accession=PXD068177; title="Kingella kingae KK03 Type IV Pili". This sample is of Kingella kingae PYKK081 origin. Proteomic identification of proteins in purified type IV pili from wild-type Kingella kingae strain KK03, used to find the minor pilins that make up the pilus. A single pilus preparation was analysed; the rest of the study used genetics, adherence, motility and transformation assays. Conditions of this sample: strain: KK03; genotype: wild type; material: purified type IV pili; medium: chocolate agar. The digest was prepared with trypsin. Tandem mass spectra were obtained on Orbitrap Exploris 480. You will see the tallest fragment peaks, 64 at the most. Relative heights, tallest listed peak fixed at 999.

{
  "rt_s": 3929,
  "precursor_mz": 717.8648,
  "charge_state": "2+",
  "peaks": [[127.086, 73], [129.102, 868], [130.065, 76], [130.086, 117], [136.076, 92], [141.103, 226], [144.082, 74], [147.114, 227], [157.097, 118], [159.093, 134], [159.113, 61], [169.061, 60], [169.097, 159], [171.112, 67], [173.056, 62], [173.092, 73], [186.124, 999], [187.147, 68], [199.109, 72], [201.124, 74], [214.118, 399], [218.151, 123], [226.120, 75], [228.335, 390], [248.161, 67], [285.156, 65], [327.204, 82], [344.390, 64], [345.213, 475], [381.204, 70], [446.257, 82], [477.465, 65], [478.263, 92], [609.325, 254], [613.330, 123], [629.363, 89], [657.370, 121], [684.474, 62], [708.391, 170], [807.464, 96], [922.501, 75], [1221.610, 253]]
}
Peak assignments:
* 147.114 = y1 +K
* 218.151 = y2 +A
* 446.257 = y4 +DL
* 609.325 = y5 +Y
* 708.391 = y6 +V
* 807.464 = y7 +V
* 922.501 = y8 +D
* 1221.610 = y11 +ANN
* 214.118 = b2 +NV
* 285.156 = b3 +A
* 129.102 = y1-H2O
* 130.086 = y1-NH3
* 201.124 = y2-NH3
* 186.124 = a2
* 171.112 = internal VA
* 136.076 = Y immonium
Top candidate: NVANNDVVYDLAK (prob. 0.99)
Mods: none
Elemental formula: C62H99N17O22
Calculated monoisotopic mass: 1433.7151 Da
Matched intensity: 57%
Bonds covered: 9 of 12
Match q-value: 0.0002
Taxon: Kingella kingae
Precursor neutral mass: 1433.715 Da
Order taken from the database: N1-V2, D10-L11